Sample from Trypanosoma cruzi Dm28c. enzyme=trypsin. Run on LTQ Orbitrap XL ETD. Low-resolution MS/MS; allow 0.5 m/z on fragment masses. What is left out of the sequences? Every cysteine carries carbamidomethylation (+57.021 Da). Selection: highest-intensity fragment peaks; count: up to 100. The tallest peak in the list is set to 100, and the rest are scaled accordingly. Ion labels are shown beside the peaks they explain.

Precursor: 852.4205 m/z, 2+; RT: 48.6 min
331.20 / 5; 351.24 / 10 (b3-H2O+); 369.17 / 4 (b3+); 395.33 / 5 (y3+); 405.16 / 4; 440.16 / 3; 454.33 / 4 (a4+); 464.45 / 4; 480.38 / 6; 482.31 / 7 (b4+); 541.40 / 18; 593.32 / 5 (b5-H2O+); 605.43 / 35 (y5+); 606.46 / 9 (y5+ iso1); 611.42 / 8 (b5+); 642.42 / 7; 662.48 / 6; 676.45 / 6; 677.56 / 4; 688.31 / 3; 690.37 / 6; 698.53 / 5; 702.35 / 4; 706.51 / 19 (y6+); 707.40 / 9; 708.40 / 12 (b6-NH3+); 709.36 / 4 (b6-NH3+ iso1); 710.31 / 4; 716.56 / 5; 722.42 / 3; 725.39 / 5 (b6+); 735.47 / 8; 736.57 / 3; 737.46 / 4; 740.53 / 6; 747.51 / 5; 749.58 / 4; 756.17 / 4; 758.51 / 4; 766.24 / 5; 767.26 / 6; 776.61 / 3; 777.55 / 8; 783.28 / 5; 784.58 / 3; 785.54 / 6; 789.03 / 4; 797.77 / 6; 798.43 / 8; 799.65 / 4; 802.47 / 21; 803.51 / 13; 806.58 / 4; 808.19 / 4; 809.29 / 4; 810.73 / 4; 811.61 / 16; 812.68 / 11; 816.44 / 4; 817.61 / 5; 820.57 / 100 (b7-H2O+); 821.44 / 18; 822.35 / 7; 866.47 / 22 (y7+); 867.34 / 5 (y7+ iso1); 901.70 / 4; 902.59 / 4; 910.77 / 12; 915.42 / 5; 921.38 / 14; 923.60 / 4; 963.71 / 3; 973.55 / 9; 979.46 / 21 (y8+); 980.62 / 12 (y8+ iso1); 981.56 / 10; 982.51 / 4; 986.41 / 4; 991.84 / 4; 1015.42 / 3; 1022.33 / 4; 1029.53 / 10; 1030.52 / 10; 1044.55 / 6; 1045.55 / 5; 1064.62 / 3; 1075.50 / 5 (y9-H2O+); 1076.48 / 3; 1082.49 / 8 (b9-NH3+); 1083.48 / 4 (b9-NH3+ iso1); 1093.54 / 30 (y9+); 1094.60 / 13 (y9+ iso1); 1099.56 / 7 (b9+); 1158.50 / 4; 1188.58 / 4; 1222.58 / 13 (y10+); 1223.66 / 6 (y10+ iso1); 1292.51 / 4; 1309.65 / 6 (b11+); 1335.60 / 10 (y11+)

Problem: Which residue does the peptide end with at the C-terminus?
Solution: K, that is, lysine.

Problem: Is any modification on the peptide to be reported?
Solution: Yes. Modification list: cyclisation to pyroglutamate on the N-terminus and oxidation on M12.

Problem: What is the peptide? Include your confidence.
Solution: [Gln->pyro-Glu]-QKELENLCTPIM[Oxidation]TK
Confidence in the match: very strong, 99%

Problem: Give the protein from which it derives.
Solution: Heat shock protein 70 (Hsp70) (ECC02_013261, A0A7J6XI80), residues 599 to 612; it is shared, with other genes numbering 50.

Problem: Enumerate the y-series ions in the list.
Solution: y3, y5, y6, y7, y8, y9, y10 and y11.

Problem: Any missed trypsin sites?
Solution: Total missed: 1 (after K2).